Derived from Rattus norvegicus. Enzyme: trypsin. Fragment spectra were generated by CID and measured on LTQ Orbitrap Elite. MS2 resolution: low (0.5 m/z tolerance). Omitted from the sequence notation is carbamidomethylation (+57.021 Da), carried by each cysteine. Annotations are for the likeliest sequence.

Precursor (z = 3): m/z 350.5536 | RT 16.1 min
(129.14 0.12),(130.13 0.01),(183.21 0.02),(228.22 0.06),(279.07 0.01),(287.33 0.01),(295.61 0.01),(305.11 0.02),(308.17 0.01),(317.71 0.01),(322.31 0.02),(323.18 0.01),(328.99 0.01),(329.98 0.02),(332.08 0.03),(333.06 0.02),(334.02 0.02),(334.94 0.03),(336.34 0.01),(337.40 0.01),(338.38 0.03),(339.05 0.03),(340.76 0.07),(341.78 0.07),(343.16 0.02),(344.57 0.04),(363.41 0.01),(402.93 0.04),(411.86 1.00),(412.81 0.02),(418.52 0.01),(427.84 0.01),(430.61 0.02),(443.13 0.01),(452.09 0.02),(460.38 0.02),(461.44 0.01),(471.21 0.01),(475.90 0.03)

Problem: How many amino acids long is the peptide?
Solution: Its length is 10 residues.

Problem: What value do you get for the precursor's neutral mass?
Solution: Computed: 1048.639 Da. Method: (m/z − 1.00728) × 3.

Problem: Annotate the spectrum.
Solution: y1-H2O (129.14), y6^2 (334.94), y8^2 (411.86), y4 (460.38), y9^2 (475.90)

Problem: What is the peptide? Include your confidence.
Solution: VKPGAHLTVK
How sure: 99%
Next best: -

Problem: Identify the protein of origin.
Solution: Heterogeneous nuclear ribonucleoprotein A3 (Hnrnpa3, Q6URK4), residues 117 to 126; it is shared, with other genes numbering 5.